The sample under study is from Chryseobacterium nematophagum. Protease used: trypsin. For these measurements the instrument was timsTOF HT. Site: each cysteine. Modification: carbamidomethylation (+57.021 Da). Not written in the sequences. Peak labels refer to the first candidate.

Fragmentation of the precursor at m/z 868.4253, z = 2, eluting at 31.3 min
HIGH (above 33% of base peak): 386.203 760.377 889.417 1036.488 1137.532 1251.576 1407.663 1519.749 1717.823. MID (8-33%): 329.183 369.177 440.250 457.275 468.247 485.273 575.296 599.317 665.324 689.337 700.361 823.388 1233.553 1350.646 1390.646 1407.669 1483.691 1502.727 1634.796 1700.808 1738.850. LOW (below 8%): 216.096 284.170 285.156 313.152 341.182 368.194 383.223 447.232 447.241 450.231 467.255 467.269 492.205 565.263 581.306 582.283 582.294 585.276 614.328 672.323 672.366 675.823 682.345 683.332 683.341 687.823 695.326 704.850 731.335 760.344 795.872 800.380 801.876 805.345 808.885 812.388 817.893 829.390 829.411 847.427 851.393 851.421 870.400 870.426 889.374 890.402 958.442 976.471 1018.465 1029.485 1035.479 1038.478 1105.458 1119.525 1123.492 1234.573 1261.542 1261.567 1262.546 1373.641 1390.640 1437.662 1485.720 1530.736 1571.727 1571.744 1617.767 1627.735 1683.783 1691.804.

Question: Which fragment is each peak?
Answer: [(284.17, "y2 +HK"), (447.23, "y3 +Y"), (575.30, "y4 +Q"), (689.34, "y5 +N"), (760.38, "y6 +A"), (889.42, "y7 +E"), (1036.49, "y8 +F"), (1137.53, "y9 +T"), (1251.58, "y10 +N"), (1350.65, "y11 +V"), (675.82, "y11++"), (1407.66, "y12 +G"), (1634.80, "y14 +NL"), (817.89, "y14++"), (216.10, "b2 +TN"), (329.18, "b3 +L"), (386.20, "b4 +G"), (485.27, "b5 +V"), (599.32, "b6 +N"), (700.36, "b7 +T"), (847.43, "b8 +F"), (976.47, "b9 +E"), (1018.47, "y8-H2O"), (1119.53, "y9-H2O"), (1233.55, "y10-H2O"), (1390.64, "y12-NH3"), (695.33, "y12-H2O++"), (1502.73, "y13-H2O"), (1617.77, "y14-NH3"), (808.89, "y14-H2O++"), (368.19, "b4-H2O"), (369.18, "b4-NH3"), (467.26, "b5-H2O"), (468.25, "b5-NH3"), (581.31, "b6-H2O"), (582.28, "b6-NH3"), (682.35, "b7-H2O"), (683.33, "b7-NH3"), (829.41, "b8-H2O"), (1029.49, "b10-H2O"), (1571.73, "b14-H2O"), (457.28, "a5"), (672.37, "a7"), (285.16, "internal NLG"), (492.21, "internal NTFE")]

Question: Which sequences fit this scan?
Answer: TNLGVNTFEANQYHK
Probability correct: 99%

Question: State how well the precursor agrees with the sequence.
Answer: Against the calculated m/z of 868.4236, the error is +2.0 ppm.